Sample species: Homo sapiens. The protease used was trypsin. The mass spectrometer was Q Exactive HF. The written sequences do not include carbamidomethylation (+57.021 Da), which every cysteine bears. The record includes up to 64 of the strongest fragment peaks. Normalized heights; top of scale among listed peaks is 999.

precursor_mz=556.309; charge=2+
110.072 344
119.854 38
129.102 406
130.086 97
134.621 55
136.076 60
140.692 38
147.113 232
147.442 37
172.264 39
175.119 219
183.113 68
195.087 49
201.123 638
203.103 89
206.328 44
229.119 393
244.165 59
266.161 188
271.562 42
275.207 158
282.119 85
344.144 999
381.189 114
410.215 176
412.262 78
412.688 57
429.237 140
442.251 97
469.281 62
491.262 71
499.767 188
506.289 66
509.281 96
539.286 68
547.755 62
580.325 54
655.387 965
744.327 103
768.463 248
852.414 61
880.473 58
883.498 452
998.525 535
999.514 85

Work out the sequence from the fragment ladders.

Charge 2+ and m/z 556.309 put the neutral mass of the precursor at 1110.603 Da.

Beginning at water plus a proton (19.018), read the y ions from the C-terminus:
y1 147.113: +128.095 = K
y2 275.207: +128.094 = K
y3 412.262: +137.055 = H
y ion 655.387: +243.125 = perhaps D + K, or R + S (order unknown)
y ion 883.498: +228.111 = perhaps D + L/I, or E + V, or M + P (order unknown)
y ion 998.525: +115.027 = D
MH+ minus the last y ion: 113.09 = L/I

b ions: N-terminus first, starting mass one proton (1.007):
b2 229.119: +228.112 = perhaps D + L/I, or E + V, or M + P (order unknown)
b3 344.144: +115.025 = D

Joining the ladders at b 344.144 and y 655.387: 113.09 = L/I

So far the sequence reads LDDL{243.125}HKK, with masses in place of the unread parts. L stands for leucine or isoleucine, which have the same mass.

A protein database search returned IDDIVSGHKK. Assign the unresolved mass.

VSG weighs 243.122, for the gap of 243.125.
Peptide mass: 1110.603 Da (calculated).

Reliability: 0.99
Peak labels: 344.144 [b3]; 655.387 [y6]; 201.123 [a2]; 998.525 [y9]; 883.498 [y8]; 129.102 [y1-H2O]; 229.119 [b2]; 110.072 [imm. H]; 147.113 [y1]; 266.161 [internal HK]; 499.767 [y9++]; 410.215 [internal SGHK]; 275.207 [y2]; 381.189 [internal VSGH]; 130.086 [y1-NH3]; 442.251 [y8++]; 282.119 [internal SGH]; 412.262 [y3]; 195.087 [internal GH]